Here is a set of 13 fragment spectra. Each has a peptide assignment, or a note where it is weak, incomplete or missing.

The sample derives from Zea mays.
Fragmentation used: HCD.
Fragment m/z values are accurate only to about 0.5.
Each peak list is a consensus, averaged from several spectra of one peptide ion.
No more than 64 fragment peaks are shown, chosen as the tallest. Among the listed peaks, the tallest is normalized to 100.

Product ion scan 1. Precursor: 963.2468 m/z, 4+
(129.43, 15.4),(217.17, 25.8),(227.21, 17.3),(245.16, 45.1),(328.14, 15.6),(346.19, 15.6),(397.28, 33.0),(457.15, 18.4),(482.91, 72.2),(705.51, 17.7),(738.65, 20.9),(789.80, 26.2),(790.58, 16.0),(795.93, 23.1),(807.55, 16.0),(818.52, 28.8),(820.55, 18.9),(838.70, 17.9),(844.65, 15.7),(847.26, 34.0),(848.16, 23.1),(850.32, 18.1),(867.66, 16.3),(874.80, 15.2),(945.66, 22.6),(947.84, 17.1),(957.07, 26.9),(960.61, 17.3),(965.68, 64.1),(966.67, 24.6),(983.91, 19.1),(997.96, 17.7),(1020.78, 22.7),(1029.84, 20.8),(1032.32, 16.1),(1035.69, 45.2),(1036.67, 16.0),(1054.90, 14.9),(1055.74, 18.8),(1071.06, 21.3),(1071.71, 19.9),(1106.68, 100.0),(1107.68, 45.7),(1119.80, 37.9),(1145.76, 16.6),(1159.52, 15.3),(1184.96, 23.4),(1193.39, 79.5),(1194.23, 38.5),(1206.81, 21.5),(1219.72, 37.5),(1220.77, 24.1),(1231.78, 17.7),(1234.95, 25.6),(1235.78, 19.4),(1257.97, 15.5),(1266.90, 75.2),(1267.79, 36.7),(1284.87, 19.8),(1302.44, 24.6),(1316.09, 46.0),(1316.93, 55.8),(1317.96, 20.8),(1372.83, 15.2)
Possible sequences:
1. DETEYTVLAHIITTSLHIAEM[+15.9949]M[+15.9949]VIAAPEELVHLK, probability 0.99
Intensity explained: 48%
Order not shown by the fragments: D1-E2, E4-Y5, T6-H10, I11-L16, H17-E20, E28-V31, H32-K34
Peaks accounted for: {"217.17": "a2", "227.21": "b2-H2O", "245.16": "b2", "328.14": "b3-H2O", "346.19": "b3", "397.28": "y3", "457.15": "b4-H2O", "482.91": "y8++", "795.93": "b21+++", "867.66": "y7", "1032.32": "y18++", "1035.69": "y9", "1036.67": "y9 M+1", "1071.71": "y29+++", "1106.68": "y10", "1107.68": "y10 M+1", "1119.80": "b20++", "1159.52": "b10", "1193.39": "b21++", "1219.72": "y11", "1220.77": "y11 M+1", "1266.90": "b22++", "1316.09": "b23++", "1372.83": "b24++"}

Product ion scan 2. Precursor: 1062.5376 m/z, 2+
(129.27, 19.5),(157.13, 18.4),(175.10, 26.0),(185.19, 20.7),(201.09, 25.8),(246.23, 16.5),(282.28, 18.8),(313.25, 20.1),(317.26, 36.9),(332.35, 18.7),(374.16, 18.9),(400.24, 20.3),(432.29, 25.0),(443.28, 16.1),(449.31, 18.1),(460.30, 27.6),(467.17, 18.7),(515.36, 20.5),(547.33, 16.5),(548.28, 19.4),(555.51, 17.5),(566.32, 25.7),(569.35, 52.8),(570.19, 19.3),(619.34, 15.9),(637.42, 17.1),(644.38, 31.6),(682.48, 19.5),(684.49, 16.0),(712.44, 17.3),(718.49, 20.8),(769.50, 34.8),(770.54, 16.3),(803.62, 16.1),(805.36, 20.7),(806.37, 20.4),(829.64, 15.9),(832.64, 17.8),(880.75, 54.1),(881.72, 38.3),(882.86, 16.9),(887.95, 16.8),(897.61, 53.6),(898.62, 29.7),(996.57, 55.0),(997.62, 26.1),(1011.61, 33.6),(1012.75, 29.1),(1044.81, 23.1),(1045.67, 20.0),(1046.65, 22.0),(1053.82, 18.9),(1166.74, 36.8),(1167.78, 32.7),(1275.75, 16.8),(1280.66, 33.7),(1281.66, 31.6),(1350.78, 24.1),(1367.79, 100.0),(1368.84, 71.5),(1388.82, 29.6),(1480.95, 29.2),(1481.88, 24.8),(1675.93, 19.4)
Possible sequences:
1. ALQSEDISNGLVQSIHDAAR, probability 0.98
Intensity explained: 57%
Order not shown by the fragments: A1-L2, E5-D6
Peaks accounted for: {"157.13": "a2 or y1-H2O", "175.10": "y1", "185.19": "b2", "246.23": "y2", "313.25": "b3", "317.26": "y3", "400.24": "b4", "432.29": "y4", "555.51": "y10++", "569.35": "y5", "570.19": "y5 M+1", "644.38": "b6", "682.48": "y6", "684.49": "y13++", "769.50": "y7", "770.54": "y7 M+1", "897.61": "y8", "898.62": "y8 M+1", "996.57": "y9", "997.62": "y9 M+1", "1053.82": "p-H2O++", "1166.74": "y11", "1167.78": "y11 M+1", "1280.66": "y12", "1281.66": "y12 M+1", "1350.78": "y13-NH3", "1367.79": "y13", "1368.84": "y13 M+1", "1480.95": "y14", "1481.88": "y14 M+1", "1675.93": "b16-NH3"}

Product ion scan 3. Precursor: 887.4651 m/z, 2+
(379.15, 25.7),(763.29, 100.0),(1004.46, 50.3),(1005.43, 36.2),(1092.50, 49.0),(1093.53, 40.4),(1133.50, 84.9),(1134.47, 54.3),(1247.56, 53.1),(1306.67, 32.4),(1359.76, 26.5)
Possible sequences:
1. ELTALLEQISGSDELR, probability 0.90
Intensity explained: 64%
Order not shown by the fragments: E1-A4, Q8-I9, S10-R16
Peaks accounted for: {"763.29": "y7", "1004.46": "y9", "1005.43": "y9 M+1", "1133.50": "y10", "1134.47": "y10 M+1", "1359.76": "y12"}

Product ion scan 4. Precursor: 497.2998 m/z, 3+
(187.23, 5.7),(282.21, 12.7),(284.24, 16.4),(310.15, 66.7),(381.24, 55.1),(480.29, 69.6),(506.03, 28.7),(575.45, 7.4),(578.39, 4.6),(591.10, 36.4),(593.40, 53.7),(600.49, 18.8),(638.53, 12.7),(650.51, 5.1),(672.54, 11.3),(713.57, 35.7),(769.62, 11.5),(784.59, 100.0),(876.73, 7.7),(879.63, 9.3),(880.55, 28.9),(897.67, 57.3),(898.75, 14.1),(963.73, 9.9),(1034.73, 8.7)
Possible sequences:
1. DGHAVIIALRPISK, probability 0.99
Intensity explained: 89%
Order not shown by the fragments: D1-H3, R10-S13
Peaks accounted for: {"282.21": "a3", "310.15": "b3", "381.24": "b4", "480.29": "b5", "506.03": "y9++", "575.45": "b6-H2O", "591.10": "y11++", "593.40": "b6", "600.49": "y5", "650.51": "y12-H2O++", "672.54": "b13++", "713.57": "y6", "784.59": "y7", "879.63": "y8-H2O", "880.55": "y8-NH3", "897.67": "y8", "898.75": "y8 M+1"}

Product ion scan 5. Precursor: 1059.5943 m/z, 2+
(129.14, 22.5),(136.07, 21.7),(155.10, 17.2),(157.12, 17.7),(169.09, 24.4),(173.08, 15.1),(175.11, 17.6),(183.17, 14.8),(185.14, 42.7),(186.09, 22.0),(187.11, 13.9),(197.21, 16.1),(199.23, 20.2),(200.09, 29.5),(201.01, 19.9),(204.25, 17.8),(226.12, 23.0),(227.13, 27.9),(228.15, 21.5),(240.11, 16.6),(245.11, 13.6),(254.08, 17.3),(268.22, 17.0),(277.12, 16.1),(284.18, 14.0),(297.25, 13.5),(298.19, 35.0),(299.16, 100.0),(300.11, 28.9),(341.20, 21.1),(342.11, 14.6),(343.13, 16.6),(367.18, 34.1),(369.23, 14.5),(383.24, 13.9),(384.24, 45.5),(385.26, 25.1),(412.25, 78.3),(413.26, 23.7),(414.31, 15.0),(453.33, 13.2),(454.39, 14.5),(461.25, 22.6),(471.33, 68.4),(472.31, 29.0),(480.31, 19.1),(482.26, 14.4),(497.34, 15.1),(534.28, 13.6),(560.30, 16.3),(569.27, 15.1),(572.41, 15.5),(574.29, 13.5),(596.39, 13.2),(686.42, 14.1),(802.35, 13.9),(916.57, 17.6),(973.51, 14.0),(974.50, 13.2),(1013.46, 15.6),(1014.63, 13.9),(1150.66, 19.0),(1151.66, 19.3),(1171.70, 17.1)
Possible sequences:
1. ALLYIVAQC[+57.0215]LGAIC[+57.0215]GVGLVK, probability 0.90
Intensity explained: 18%
Order not shown by the fragments: A1-L2, V6-L10, A12-C14, G15-K20
Peaks accounted for: {"129.14": "y1-H2O", "136.07": "Imm-Y", "157.12": "a2", "185.14": "b2", "298.19": "b3", "341.20": "y3-H2O", "461.25": "b4", "497.34": "y5-H2O", "572.41": "y6", "574.29": "b5", "916.57": "y9", "973.51": "y10"}

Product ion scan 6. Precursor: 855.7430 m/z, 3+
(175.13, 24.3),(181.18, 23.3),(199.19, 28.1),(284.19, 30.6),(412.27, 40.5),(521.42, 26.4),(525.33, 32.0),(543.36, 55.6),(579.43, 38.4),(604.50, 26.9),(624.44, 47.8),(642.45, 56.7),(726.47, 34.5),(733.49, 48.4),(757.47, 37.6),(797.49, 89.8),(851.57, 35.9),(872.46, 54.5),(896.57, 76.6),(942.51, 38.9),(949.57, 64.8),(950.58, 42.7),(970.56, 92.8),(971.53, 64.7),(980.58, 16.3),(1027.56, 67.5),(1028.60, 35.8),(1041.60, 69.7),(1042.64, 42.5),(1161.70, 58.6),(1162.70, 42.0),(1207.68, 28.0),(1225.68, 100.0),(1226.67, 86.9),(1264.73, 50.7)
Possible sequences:
1. EYHLVDGGVAANNPTMVAM[+15.9949]SMLTK, probability 0.85
2. EYHLVDGGVAANNPTMVAMSM[+15.9949]LTK, probability 0.10
Too few site-determining ions to place the modification firmly.
Intensity explained: 62%
Order not shown by the fragments: E1-L4, G7-V9, A11-N13, P14-T15, S20-M21, L22-K24
Peaks accounted for (best match): {"181.18": "y3++", "412.27": "b3-H2O", "521.42": "b10++", "525.33": "b4-H2O", "543.36": "b4", "579.43": "y5", "624.44": "b5-H2O", "642.45": "b5", "726.47": "y6", "757.47": "b6", "797.49": "y7", "896.57": "y8", "970.56": "b9", "971.53": "b9 M+1", "1027.56": "y9", "1028.60": "y9 M+1", "1041.60": "b10", "1042.64": "b10 M+1", "1207.68": "y11-H2O", "1225.68": "y11"}

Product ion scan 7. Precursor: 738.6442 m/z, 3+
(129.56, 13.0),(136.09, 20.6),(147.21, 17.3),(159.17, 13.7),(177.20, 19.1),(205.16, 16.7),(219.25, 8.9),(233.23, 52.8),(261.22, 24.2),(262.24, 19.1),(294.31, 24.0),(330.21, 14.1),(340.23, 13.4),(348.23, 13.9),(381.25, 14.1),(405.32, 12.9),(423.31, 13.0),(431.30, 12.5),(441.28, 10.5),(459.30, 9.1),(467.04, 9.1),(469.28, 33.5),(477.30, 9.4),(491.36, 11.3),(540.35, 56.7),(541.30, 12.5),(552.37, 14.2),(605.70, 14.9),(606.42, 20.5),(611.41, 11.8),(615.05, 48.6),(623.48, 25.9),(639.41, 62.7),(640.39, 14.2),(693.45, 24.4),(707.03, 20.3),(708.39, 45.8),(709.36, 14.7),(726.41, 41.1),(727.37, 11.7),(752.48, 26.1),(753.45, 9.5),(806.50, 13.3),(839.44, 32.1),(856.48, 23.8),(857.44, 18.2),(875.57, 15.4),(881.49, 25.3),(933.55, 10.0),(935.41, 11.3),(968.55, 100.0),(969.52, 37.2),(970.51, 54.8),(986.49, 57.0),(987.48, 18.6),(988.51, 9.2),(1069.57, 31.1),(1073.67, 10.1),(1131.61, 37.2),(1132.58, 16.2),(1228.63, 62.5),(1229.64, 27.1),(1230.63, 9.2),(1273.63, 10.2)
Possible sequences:
1. DSHEAVSMEPYSEEAEEFK, probability 0.99
Intensity explained: 63%
Order not shown by the fragments: D1-H3, M8-E9
Peaks accounted for: {"136.09": "Imm-Y", "147.21": "y1", "294.31": "y2", "340.23": "b3", "405.32": "y3-H2O", "423.31": "y3", "441.28": "a4 or y7++", "469.28": "b4", "540.35": "b5", "541.30": "b5 M+1", "552.37": "y4", "611.41": "a6", "615.05": "y10++", "623.48": "y5", "639.41": "b6", "640.39": "b6 M+1", "708.39": "b7-H2O", "709.36": "b7-H2O M+1", "726.41": "b7", "727.37": "b7 M+1", "752.48": "y6", "753.45": "y6 M+1", "839.44": "b8-H2O", "881.49": "y7", "968.55": "y8", "969.52": "y8 M+1", "986.49": "b9", "987.48": "b9 M+1", "1131.61": "y9", "1132.58": "y9 M+1", "1228.63": "y10", "1229.64": "y10 M+1"}

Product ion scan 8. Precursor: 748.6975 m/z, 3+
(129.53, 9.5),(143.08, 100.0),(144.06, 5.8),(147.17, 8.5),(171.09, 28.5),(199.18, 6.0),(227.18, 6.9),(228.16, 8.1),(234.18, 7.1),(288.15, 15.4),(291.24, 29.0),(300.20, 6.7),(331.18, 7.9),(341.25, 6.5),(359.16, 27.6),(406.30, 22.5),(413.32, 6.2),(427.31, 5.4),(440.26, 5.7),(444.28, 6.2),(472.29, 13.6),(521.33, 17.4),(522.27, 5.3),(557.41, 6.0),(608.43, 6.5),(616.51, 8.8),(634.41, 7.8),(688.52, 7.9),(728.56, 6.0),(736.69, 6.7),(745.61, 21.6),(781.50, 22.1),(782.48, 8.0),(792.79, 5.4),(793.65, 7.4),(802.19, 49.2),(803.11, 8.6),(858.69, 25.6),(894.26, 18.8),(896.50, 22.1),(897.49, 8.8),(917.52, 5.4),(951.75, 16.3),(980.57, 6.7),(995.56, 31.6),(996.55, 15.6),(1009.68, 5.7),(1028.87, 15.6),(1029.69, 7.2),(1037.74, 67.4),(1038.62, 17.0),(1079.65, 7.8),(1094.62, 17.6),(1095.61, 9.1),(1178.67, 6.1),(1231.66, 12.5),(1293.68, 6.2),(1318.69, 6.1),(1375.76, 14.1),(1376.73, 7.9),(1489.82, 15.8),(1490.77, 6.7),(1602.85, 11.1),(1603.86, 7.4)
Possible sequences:
1. AVGDDAILNGSHVVDFIDDGSK, probability 0.99
Intensity explained: 72%
Order not shown by the fragments: A1-V2
Peaks accounted for: {"143.08": "a2", "147.17": "y1", "171.09": "b2", "228.16": "b3", "234.18": "y2", "291.24": "y3", "406.30": "y4", "521.33": "y5", "522.27": "y5 M+1", "616.51": "y11++ or b13-H2O++", "634.41": "y6", "688.52": "y13++", "745.61": "y14++", "781.50": "y7", "782.48": "y7 M+1", "802.19": "y15++", "858.69": "y16++", "894.26": "y17++", "896.50": "y8", "897.49": "y8 M+1", "951.75": "y18++", "995.56": "y9", "996.55": "y9 M+1", "1037.74": "y20++", "1094.62": "y10", "1095.61": "y10 M+1", "1231.66": "y11", "1318.69": "y12", "1375.76": "y13", "1376.73": "y13 M+1", "1489.82": "y14", "1490.77": "y14 M+1", "1602.85": "y15", "1603.86": "y15 M+1"}

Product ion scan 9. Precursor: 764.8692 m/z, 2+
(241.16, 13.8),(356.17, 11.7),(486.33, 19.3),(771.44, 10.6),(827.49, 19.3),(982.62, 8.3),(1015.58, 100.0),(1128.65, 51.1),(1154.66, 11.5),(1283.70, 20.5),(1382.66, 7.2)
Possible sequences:
1. AAEELMGSHLDEVK, probability 0.90
Intensity explained: 88%
Order not shown by the fragments: A1-E4, M6-G7, S8-D11
Peaks accounted for: {"486.33": "a5", "771.44": "b8-H2O", "827.49": "y7", "1015.58": "y9", "1128.65": "y10", "1154.66": "b11", "1283.70": "b12", "1382.66": "b13"}

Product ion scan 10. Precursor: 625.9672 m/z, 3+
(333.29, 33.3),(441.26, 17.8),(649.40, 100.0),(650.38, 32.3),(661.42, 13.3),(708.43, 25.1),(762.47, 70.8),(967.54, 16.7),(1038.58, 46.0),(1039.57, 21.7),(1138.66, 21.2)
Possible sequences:
1. EYGHTHLFEITSQADK, probability 0.90
Intensity explained: 87%
Order not shown by the fragments: E1-L7, F8-E9, T11-S12, A14-K16
Peaks accounted for: {"333.29": "y3", "649.40": "y6", "650.38": "y6 M+1", "708.43": "b12++", "762.47": "y7", "967.54": "b8-H2O", "1038.58": "y9", "1039.57": "y9 M+1"}

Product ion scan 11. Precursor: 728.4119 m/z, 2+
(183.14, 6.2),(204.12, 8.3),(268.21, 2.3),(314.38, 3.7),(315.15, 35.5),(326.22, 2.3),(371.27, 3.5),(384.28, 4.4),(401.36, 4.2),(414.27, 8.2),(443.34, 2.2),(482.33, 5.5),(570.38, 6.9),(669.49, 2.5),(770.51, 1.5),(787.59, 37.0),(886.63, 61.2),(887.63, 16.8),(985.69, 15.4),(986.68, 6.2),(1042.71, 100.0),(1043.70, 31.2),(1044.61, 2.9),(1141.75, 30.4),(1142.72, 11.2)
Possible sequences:
1. DAQVGVVSVEALLR, probability 0.90
Intensity explained: 92%
Order not shown by the fragments: D1-Q3, S8-A11, L12-R14
Peaks accounted for: {"315.15": "b3", "384.28": "y3-NH3", "401.36": "y3", "414.27": "b4", "443.34": "a5", "570.38": "b6", "669.49": "b7", "770.51": "y7-NH3", "787.59": "y7", "886.63": "y8", "887.63": "y8 M+1", "985.69": "y9", "986.68": "y9 M+1", "1042.71": "y10", "1043.70": "y10 M+1", "1141.75": "y11", "1142.72": "y11 M+1"}

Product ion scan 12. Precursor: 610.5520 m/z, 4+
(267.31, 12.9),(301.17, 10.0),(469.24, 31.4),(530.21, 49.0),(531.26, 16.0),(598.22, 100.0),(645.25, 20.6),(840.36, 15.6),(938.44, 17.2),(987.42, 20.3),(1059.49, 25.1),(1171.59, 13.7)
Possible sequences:
1. AHLM[+15.9949]EIQVN[+0.9840]GGTIADKVDYGYK, probability 0.65
2. AHLM[+15.9949]EIQ[+0.9840]VNGGTIADKVDYGYK, probability 0.25
Too few site-determining ions to place the modification firmly.
Peaks accounted for (best match): {"469.24": "b4", "530.21": "y4", "531.26": "y4 M+1", "598.22": "b5", "645.25": "y5", "840.36": "b16-NH3++", "938.44": "b8", "987.42": "y8", "1059.49": "y19++", "1171.59": "y10"}

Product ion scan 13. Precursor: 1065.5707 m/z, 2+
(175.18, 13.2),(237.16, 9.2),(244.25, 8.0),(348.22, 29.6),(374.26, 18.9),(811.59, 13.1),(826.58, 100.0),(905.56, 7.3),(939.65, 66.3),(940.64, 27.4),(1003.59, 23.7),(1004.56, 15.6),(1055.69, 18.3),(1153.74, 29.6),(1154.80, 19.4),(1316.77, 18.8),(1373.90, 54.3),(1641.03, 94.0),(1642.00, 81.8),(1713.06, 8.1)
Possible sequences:
1. EAFAAPGLGYVDIPNAQIRK, probability 0.90
Intensity explained: 80%
Order not shown by the fragments: E1-F3, P6-L8, V11-D12, P14-K20
Peaks accounted for: {"348.22": "b3", "826.58": "y7", "905.56": "b18-H2O++", "939.65": "y8", "940.64": "y8 M+1", "1153.74": "y10", "1154.80": "y10 M+1", "1316.77": "y11", "1373.90": "y12", "1641.03": "y15", "1642.00": "y15 M+1"}